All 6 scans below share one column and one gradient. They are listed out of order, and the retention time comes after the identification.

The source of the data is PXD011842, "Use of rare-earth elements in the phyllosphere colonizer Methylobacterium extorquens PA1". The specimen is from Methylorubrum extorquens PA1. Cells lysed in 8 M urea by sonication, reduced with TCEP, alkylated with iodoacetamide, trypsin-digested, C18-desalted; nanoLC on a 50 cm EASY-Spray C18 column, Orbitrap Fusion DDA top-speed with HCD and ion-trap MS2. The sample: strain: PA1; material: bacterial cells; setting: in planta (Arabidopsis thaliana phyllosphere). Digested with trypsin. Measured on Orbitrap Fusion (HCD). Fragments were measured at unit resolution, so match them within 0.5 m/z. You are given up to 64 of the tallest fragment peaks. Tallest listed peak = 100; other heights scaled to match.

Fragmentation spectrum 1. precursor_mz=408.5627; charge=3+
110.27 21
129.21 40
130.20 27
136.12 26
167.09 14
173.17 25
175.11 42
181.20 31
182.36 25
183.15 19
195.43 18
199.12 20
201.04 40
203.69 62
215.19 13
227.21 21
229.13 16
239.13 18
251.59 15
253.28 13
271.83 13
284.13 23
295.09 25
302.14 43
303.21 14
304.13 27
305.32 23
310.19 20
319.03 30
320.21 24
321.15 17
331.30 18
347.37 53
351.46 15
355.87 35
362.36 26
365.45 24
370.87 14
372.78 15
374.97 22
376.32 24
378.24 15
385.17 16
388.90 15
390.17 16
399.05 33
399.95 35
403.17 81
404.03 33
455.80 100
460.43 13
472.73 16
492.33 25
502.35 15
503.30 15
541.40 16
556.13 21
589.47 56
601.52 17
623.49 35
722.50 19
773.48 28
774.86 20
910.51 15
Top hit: LSIHGDVVVER
How sure: confident
Explained peaks:
- 173.17: a2
- 175.11: y1
- 201.04: b2
- 304.13: y2
- 385.17: y3-H2O
- 403.17: y3
- 455.80: y8++
- 502.35: y4
- 556.13: y10++
- 601.52: y5
- 623.49: b6
- 722.50: b7
- 773.48: y7
- 910.51: y8
RT (min): 36.9

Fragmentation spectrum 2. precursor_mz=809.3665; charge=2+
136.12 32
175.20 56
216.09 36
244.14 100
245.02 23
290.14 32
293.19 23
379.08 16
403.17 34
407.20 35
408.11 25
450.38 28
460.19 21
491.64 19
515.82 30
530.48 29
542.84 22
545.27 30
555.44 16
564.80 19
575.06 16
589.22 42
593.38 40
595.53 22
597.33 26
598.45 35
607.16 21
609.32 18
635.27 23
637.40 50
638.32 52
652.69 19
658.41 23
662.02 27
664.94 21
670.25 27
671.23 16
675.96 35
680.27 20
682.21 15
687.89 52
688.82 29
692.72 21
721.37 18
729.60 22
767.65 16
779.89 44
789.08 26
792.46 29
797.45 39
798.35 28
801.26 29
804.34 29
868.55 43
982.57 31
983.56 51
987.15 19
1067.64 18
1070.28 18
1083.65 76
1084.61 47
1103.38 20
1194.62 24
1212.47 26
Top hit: GWYQTNAC(cam)PHLDR
How sure: confident
Explained peaks:
- 136.12: immonium Y
- 175.20: y1
- 216.09: a2
- 244.14: b2
- 290.14: y2
- 403.17: y3
- 407.20: b3
- 637.40: y5
- 664.94: b11++
- 687.89: y11++
- 797.45: y6
- 804.34: b7-NH3
- 868.55: y7
- 982.57: y8
- 1083.65: y9
- 1084.61: y9 isotope
- 1194.62: y10-NH3
RT (min): 40.1

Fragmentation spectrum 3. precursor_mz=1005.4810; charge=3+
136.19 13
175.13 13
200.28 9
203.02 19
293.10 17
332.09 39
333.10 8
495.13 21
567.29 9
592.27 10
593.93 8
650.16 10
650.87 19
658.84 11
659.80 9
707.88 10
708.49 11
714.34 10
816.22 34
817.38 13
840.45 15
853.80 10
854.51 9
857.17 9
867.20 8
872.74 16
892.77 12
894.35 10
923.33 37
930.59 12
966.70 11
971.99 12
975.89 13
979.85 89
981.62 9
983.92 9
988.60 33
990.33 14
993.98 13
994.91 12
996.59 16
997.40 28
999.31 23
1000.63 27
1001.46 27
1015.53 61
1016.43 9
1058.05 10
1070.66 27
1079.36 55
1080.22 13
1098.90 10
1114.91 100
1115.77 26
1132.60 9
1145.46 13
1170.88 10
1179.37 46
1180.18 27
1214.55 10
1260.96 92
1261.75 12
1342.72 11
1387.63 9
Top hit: SDEYYEAQALTLTDDLGDRVEAEALAR
How sure: confident
Explained peaks:
- 136.19: immonium Y
- 175.13: y1
- 203.02: b2
- 332.09: b3
- 495.13: b4
- 593.93: y11++
- 707.88: y13++
- 816.22: y15++
- 840.45: y8-H2O or b7-H2O
- 872.74: y16++
- 923.33: y17++
- 979.85: y18++
- 996.59: y9-H2O
- 1079.36: y20++ or b19++
- 1114.91: y21++
- 1179.37: y22++
- 1260.96: y23++
RT (min): 93.6

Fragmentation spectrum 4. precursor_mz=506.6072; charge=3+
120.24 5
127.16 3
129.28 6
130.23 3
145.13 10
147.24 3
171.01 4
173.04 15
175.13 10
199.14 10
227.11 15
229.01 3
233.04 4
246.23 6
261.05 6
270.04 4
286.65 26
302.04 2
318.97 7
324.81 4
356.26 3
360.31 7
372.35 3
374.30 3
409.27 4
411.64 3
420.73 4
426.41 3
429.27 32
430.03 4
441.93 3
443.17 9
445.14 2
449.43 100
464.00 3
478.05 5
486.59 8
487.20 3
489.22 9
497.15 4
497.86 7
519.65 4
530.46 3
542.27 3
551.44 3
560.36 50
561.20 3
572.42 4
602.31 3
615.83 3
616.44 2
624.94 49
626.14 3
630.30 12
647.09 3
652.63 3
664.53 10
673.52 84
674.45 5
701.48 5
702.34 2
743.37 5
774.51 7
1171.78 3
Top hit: ATPEFDLGDIKRR
How sure: confident
Explained peaks:
- 120.24: immonium F
- 145.13: a2
- 173.04: b2
- 175.13: y1
- 270.04: b3
- 286.65: y7+++ or y4++
- 429.27: y7++
- 449.43: y11+++
- 486.59: y8++
- 530.46: b10++
- 560.36: y9++
- 572.42: y4
- 624.94: y10++
- 664.53: y11-H2O++
- 673.52: y11++
- 774.51: b7
RT (min): 42.6

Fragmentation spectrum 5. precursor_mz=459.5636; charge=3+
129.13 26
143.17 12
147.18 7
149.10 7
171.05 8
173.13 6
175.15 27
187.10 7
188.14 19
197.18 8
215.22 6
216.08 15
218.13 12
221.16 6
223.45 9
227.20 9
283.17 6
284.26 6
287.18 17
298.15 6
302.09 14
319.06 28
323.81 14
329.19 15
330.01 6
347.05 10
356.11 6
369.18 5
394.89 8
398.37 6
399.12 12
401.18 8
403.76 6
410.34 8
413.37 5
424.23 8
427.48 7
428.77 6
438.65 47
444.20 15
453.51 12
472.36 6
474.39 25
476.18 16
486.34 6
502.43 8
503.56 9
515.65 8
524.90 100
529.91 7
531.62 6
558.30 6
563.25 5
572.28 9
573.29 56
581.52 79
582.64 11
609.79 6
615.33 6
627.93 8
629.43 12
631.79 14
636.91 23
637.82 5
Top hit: NTLTATEAERDR
How sure: confident
Explained peaks:
- 175.15: y1
- 188.14: a2
- 216.08: b2
- 323.81: y5++
- 329.19: b3
- 438.65: y7++
- 474.39: y8++
- 524.90: y9++
- 581.52: y10++
- 631.79: y11++
RT (min): 16.8

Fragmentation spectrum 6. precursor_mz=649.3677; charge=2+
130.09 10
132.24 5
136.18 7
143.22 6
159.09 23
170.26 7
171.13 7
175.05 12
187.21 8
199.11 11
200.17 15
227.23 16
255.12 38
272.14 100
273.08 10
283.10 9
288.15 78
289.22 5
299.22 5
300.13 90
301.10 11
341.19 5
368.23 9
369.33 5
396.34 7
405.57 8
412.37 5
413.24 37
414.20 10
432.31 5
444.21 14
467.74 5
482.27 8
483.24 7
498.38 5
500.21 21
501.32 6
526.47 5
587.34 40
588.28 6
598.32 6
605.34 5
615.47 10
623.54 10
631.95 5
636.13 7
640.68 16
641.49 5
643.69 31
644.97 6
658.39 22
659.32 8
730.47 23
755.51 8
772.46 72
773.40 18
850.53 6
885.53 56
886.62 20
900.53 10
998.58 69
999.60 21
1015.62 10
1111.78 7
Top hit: WLLLNASPDIR
How sure: confident
Explained peaks:
- 175.05: y1
- 272.14: a2
- 288.15: y2
- 300.13: b2
- 413.24: b3
- 414.20: b3 isotope
- 482.27: y4-H2O
- 498.38: a4
- 500.21: y4
- 501.32: y4 isotope
- 526.47: b4
- 587.34: y5
- 588.28: y5 isotope
- 658.39: y6
- 659.32: y6 isotope
- 755.51: y7-NH3
- 772.46: y7
- 773.40: y7 isotope
- 885.53: y8
- 886.62: y8 isotope
- 998.58: y9
- 999.60: y9 isotope
- 1111.78: y10
RT (min): 79.4